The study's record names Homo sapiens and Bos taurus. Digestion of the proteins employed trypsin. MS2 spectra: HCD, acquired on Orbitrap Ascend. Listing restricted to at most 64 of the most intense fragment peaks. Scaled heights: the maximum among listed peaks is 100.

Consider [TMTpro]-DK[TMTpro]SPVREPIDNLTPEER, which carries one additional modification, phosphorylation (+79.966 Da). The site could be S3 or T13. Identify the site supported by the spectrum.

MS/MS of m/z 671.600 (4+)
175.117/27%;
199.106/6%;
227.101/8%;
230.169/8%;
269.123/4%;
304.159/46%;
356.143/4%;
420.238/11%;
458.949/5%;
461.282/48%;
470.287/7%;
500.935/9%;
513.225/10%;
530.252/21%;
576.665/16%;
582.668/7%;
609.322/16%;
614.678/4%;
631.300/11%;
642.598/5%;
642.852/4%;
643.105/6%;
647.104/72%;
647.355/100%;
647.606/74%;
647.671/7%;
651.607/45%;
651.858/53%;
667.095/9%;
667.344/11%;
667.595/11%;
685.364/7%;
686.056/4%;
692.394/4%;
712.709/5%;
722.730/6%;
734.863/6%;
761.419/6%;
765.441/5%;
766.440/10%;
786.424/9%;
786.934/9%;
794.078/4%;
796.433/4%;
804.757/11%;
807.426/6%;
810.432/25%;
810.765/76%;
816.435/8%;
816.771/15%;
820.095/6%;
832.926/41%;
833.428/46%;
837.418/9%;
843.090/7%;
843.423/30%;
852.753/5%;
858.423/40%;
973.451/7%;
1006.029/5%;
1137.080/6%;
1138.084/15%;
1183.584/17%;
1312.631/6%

The fragment evidence, y14++ at 832.926, y7 at 858.423 and y10 at 1183.584, agrees with S3 but not with T13. [TMTpro]-DK[TMTpro]S[Phospho]PVREPIDNLTPEER, with S3 as the site.

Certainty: confident
Peak identities:
175.117	y1
304.159	y2
530.252	y4
631.300	y5
858.423	y7
973.451	y8
1183.584	y10
1312.631	y11
734.863	y12++
832.926	y14++
420.238	b1
500.935	b7+++
609.322	b10+++
794.078	b15+++
513.225	y4-NH3
461.282	b3-H3PO4++
647.104	precursor-H3PO4++++
667.095	precursor-H2O++++
667.344	precursor-NH3++++
199.106	internal-TP
227.101	internal-EP
356.143	internal-PEE
647.355	precursor-H3PO4++++ M+1
647.606	precursor-H3PO4++++ M+2
667.595	precursor-NH3++++ M+1
833.428	y14++ M+1